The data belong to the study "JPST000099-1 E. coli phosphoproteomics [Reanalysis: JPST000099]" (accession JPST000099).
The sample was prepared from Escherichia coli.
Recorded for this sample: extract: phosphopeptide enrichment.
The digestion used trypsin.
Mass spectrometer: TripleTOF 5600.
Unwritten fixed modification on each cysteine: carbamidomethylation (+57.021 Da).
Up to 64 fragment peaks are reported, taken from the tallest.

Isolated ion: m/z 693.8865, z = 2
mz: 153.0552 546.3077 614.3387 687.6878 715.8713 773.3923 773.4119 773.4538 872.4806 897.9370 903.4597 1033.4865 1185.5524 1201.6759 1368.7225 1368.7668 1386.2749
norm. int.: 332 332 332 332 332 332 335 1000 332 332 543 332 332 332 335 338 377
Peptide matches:
- KGDLTVGAVLSGNR (90%)
Mass error: -3.0 ppm
Intensity explained: 15%
From protein: Aconitate hydratase (acnA, Q8X7C7)
Protein positions: 521-534
Fragment ions:
| m/z | ion |
|---|---|
| 614.3387 | b6 |
| 773.4119 | y8 |
| 872.4806 | y9 |